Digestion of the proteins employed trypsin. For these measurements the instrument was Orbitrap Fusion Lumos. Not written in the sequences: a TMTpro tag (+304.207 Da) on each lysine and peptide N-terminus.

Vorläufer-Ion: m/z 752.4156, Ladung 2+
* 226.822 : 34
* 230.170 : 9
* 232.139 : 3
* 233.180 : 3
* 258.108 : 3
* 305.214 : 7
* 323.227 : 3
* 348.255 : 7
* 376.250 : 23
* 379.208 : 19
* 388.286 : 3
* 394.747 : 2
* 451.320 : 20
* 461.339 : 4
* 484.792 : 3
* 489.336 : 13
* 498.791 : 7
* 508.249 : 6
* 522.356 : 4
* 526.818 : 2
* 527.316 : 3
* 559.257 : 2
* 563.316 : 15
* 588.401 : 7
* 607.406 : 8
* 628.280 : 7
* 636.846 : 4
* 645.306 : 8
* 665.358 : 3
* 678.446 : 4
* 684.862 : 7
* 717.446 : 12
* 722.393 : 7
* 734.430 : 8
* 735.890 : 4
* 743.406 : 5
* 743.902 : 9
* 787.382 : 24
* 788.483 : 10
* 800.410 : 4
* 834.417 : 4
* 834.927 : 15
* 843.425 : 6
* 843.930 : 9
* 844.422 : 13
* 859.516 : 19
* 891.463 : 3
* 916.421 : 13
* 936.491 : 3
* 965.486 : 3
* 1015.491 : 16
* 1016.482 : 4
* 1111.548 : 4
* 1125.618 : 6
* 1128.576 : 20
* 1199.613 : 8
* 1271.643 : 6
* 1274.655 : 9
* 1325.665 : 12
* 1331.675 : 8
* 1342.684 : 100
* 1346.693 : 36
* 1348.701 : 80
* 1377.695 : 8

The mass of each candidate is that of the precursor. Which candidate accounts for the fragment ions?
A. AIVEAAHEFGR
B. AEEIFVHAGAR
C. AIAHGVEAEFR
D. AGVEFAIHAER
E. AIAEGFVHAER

Chosen: A (AIVEAAHEFGR). b and y ions matched: 19 for A, 4 for B, 6 for C, 3 for D and 6 for E.

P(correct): 99%
Annotation:
y2: 232.139
tag ion: 305.214
a1: 348.255
b1: 376.250
y3: 379.208
a2: 461.339
b2: 489.336
b7++: 498.791
y4: 508.249
b8++: 563.316
b3: 588.401
y5-NH3: 628.280
b9++: 636.846
y5: 645.306
b10++: 665.358
b4: 717.446
precursor-H2O++: 743.406
precursor-NH3++: 743.902
y7: 787.382
b5: 788.483
b6: 859.516
y8: 916.421
y9: 1015.491
y10-NH3: 1111.548
b8: 1125.618
y10: 1128.576